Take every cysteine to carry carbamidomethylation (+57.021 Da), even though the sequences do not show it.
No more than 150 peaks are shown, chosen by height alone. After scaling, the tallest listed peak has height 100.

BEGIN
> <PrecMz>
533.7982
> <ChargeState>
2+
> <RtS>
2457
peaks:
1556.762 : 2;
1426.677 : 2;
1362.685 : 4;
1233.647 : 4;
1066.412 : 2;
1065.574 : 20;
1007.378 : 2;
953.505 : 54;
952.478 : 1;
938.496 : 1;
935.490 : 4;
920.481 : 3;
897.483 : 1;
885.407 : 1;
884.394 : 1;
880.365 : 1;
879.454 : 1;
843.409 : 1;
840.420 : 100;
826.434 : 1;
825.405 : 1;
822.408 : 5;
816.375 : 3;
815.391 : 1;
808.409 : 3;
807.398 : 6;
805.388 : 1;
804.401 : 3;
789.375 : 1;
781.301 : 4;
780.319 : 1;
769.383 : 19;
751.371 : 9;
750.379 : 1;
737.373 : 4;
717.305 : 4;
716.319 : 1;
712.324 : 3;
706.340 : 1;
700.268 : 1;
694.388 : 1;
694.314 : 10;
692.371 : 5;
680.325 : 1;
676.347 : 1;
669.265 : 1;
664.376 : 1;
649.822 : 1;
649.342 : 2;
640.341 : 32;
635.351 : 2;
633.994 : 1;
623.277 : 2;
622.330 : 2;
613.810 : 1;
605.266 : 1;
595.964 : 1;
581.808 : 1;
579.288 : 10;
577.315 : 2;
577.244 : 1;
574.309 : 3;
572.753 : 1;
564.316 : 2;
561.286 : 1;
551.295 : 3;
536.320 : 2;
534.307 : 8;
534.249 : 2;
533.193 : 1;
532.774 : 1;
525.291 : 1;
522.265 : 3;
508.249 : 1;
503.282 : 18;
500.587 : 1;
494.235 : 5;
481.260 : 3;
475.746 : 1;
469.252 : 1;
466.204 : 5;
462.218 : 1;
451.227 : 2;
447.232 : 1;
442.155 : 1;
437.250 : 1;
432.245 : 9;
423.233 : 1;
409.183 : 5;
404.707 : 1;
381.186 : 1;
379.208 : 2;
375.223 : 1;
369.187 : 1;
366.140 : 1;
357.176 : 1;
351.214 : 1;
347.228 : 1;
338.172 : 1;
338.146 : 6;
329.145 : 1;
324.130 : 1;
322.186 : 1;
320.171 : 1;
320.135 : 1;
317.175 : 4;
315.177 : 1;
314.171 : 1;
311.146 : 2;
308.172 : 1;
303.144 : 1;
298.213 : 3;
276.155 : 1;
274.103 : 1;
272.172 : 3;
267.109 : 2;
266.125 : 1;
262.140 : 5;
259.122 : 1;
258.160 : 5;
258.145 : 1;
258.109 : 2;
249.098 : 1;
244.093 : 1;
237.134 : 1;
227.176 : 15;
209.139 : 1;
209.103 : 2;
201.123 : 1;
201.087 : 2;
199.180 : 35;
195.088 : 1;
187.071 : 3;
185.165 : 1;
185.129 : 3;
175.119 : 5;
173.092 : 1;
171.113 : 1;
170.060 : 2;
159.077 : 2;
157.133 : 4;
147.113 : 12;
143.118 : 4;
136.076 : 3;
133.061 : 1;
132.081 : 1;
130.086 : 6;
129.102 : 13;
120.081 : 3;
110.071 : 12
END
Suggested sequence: ILAEHAGLDK
P(correct): 0.99
Modifications: none
Precursor mass error: -0.0 ppm
Share of listed intensity explained: 65%
Bond coverage: 9 of 9
Precursor neutral mass: 1065.582 Da
What each peak is: 110.071 = imm(H); 129.102 = y1-H2O; 130.086 = y1-NH3; 143.118 = internal GL-CO; 147.113 = y1; 157.133 = internal LA-CO; 171.113 = internal GL; 173.092 = internal AE-CO; 185.129 = internal LA; 199.180 = a2; 201.087 = internal AE; 209.103 = internal HA; 227.176 = b2; 249.098 = internal EH-H2O; 262.140 = y2; 266.125 = internal HAG; 267.109 = internal EH; 298.213 = b3; 314.171 = internal LAE; 320.135 = internal AEH-H2O; 338.146 = internal AEH; 357.176 = internal AGLD; 375.223 = y3; 379.208 = internal HAGL; 409.183 = internal AEHA; 432.245 = y4; 451.227 = internal LAEH; 503.282 = y5; 536.320 = a5; 564.316 = b5; 622.330 = y6-H2O; 635.351 = b6; 640.341 = y6; 664.376 = a7; 692.371 = b7; 751.371 = y7-H2O; 769.383 = y7; 822.408 = y8-H2O; 840.420 = y8; 920.481 = b9; 935.490 = y9-H2O; 953.505 = y9

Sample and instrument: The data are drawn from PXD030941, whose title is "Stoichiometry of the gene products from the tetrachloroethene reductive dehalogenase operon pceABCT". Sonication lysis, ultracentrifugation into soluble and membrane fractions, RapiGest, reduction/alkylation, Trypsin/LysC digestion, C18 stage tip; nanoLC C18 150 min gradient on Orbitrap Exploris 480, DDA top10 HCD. The peptides come from proteins digested with trypsin. Mass spectrometer used: Orbitrap Exploris 480.